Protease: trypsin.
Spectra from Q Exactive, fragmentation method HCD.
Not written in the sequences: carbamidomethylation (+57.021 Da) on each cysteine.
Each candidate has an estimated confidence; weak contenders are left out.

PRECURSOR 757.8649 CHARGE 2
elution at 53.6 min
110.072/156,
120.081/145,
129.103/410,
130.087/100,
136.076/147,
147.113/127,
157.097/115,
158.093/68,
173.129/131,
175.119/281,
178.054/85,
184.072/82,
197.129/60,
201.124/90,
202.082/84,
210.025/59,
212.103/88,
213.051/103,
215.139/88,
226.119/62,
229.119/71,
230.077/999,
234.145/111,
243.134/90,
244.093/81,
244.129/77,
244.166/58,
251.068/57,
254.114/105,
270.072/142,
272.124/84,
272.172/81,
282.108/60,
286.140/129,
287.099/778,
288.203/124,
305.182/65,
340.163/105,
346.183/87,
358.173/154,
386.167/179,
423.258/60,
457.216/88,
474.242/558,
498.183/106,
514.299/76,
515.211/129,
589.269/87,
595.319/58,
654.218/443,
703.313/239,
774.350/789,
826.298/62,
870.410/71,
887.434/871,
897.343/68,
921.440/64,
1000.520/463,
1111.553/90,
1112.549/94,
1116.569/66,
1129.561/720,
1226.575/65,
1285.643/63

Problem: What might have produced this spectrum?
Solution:
1. NDGVEIIANDQGNR, 0.99

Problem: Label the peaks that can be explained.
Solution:
  175.119 y1 +R
  346.183 y3 +GN
  474.242 y4 +Q
  589.269 y5 +D
  703.313 y6 +N
  774.350 y7 +A
  887.434 y8 +I
  1000.520 y9 +I
  1129.561 y10 +E
  1285.643 y12 +GV
  230.077 b2 +ND
  287.099 b3 +G
  386.167 b4 +V
  515.211 b5 +E
  1226.575 b12
  158.093 y1-NH3
  457.216 y4-NH3
  870.410 y8-NH3
  1111.553 y10-H2O
  213.051 b2-NH3
  270.072 b3-NH3
  498.183 b5-NH3
  202.082 a2
  358.173 a4
  129.103 GV-CO internal
  157.097 GV internal
  201.124 VE-CO internal
  215.139 EI-CO internal
  229.119 VE internal
  243.134 EI internal
  244.093 DQ internal
  272.124 DGV internal
  286.140 GVE internal
  1112.549 y10-H2O M+1

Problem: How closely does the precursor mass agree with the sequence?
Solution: Expected m/z 757.8633; deviation +2.1 ppm.